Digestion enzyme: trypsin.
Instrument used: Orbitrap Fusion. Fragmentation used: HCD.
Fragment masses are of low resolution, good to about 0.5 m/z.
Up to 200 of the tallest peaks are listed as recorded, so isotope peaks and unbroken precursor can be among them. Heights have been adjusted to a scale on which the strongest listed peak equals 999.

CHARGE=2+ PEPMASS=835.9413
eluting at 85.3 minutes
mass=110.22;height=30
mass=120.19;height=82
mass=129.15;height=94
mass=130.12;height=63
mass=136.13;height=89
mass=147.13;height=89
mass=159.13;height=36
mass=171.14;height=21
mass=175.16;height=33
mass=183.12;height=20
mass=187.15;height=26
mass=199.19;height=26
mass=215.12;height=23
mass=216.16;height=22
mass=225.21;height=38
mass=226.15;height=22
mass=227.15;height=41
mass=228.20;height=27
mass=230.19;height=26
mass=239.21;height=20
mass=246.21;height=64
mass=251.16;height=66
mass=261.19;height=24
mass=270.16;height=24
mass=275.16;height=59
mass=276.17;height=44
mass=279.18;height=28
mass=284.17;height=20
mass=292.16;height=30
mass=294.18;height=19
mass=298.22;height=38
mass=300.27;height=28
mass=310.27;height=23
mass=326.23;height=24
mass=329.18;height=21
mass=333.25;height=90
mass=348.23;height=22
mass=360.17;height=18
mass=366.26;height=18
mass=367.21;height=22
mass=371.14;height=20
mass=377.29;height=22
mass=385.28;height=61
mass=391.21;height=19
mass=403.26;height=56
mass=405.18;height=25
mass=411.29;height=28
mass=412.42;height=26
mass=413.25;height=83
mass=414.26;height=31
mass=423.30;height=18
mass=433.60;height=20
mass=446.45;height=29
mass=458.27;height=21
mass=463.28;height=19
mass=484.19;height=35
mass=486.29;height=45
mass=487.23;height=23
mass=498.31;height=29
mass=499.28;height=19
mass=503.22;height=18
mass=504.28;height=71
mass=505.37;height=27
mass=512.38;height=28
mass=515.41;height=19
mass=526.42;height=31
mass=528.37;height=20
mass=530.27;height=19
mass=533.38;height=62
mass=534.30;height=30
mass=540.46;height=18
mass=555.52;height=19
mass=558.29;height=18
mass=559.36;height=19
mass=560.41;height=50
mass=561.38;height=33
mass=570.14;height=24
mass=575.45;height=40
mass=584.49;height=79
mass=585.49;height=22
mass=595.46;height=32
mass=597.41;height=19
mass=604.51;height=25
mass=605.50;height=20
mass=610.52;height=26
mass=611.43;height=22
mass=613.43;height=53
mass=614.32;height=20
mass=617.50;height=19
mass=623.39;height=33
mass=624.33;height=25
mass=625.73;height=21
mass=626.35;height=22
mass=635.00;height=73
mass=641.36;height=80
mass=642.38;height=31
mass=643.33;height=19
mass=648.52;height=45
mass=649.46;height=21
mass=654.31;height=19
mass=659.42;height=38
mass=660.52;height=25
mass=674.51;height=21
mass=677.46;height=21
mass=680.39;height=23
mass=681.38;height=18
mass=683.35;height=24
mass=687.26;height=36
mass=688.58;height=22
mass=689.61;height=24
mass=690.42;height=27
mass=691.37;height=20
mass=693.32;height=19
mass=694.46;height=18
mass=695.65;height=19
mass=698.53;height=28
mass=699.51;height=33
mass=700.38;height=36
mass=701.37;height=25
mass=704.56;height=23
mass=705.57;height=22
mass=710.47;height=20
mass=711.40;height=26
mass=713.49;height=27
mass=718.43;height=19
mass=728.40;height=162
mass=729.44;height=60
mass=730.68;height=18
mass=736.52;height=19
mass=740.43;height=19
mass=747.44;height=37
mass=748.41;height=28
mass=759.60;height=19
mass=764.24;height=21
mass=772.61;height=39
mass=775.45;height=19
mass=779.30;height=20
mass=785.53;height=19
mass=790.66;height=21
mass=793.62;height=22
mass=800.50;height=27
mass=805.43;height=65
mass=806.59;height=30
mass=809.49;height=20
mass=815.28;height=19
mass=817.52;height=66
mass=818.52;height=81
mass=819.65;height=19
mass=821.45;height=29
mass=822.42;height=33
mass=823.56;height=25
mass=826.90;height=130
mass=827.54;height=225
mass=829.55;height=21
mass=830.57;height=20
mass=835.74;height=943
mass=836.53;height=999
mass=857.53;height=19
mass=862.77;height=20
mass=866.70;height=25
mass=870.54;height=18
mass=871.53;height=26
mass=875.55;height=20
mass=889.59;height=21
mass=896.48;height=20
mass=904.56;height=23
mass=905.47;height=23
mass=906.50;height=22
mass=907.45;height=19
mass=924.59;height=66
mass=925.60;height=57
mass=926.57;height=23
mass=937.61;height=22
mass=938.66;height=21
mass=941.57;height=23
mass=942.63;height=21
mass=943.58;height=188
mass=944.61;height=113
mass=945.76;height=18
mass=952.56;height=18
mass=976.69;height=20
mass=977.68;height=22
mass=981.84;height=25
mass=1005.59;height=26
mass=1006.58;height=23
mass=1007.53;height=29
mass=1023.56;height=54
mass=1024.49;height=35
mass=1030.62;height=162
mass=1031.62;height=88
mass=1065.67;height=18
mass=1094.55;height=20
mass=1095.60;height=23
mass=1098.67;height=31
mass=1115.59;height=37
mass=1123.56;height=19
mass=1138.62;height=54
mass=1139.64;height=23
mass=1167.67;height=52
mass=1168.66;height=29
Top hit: (+27.99)-VFQTHSPVVDSISVK (prob. 0.85)
PTMs: formylation on the N-terminus
Chemical formula: C75H119N19O24
Theoretical neutral mass: 1669.8675 Da
Intensity explained: 27%
Bonds covered: 12 of 14
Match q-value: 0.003
Observed mass: 1669.868 Da
Stretches of unproven order: V1-F2, S11-I12
Annotated peaks:
- 943.58: y9
- 728.40: b6
- 1030.62: y10
- 826.90: p-H2O^2
- 944.61: y9 M+1
- 129.15: y1-H2O
- 333.25: y3
- 147.13: y1
- 1031.62: y10 M+1
- 413.25: b7^2
- 120.19: F immonium
- 641.36: b5
- 584.49: y11^2
- 635.00: y12^2
- 504.28: b4
- 924.59: b8
- 246.21: y2
- 533.38: y5
- 275.16: b2
- 403.26: b3
- 1023.56: b9
- 1138.62: b10
- 1167.67: y11
- 486.29: b4-H2O
- 747.44: y7
- 700.38: a6
- 1024.49: b9 M+1
- 642.38: b5 M+1
- 534.30: y5 M+1
- 1168.66: y11 M+1
- 505.37: b4 M+1
- 1005.59: b9-H2O
- 1139.64: b10 M+1
- 503.22: b9-H2O^2